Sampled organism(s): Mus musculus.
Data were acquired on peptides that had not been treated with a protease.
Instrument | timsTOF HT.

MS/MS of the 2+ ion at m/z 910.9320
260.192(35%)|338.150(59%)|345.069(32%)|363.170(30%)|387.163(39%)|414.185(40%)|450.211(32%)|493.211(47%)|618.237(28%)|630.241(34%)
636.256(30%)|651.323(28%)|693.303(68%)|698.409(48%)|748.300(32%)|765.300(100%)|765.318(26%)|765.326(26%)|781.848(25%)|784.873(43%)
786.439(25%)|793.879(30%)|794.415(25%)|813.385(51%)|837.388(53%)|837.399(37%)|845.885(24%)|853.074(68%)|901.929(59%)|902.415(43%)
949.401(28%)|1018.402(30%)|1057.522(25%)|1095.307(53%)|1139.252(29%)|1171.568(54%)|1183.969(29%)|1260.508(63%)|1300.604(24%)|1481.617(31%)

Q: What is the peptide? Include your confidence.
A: FSQSAEDPSSSHMGIKI, almost certain

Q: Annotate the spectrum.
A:
mz,ion
765.300,b7
1260.508,b12
901.929,precursor-H2O^2+
1171.568,y11
698.409,y6
784.873,y15-H2O^2+
902.415,precursor-NH3^2+
837.399,y16^2+
260.192,y2
793.879,y15^2+
363.170,b3
1018.402,b10-H2O
949.401,b9
1300.604,y12

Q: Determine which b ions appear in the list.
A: b3, b7, b9 and b12.

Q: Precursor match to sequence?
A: m/z calculated: 910.9278. Resulting error: +4.6 ppm.

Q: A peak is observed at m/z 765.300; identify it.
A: You are looking at b7 at m/z 765.300, which corresponds to the first 7 residues (FSQSAED), charge 1+.